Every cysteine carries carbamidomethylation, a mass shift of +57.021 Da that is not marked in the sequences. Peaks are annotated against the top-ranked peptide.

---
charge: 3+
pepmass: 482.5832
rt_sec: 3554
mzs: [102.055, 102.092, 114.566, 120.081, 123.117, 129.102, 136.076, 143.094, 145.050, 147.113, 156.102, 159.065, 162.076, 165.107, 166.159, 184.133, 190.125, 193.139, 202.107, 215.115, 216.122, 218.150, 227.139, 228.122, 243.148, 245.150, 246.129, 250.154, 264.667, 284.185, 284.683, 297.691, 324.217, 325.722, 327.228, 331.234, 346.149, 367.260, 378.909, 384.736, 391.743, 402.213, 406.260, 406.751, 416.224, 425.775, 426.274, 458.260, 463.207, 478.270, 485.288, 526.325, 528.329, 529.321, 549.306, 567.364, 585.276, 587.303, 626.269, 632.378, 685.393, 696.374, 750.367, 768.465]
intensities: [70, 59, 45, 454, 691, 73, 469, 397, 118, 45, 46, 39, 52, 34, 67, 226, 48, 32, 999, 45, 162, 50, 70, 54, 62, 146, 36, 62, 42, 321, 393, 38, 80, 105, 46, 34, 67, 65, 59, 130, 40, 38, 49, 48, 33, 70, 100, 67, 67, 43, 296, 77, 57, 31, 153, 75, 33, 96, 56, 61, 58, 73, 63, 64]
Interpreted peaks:
* 147.11 = y1
* 218.15 = y2
* 331.23 = y3
* 478.27 = y4
* 549.31 = y5
* 696.37 = y6
* 458.26 = b4
* 587.30 = b5
* 750.37 = b6
* 129.10 = y1-18
* 632.38 = y6-64
* 102.06 = immonium E
* 120.08 = immonium F
* 136.08 = immonium Y
First choice: KSEIEYFAM[Oxidation]LAK (near certain, 99%)
Mods: oxidation on M9
Elemental formula: C66H104N14O20S
Monoisotopic mass: 1444.7272 Da
Matched intensity: 23%
Taxon: Ectocarpus siliculosus

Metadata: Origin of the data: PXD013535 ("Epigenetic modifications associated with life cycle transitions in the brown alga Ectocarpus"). Sample origin: Ectocarpus siliculosus. The protease here was trypsin. Instrument and fragmentation method: Q Exactive HF-X, HCD.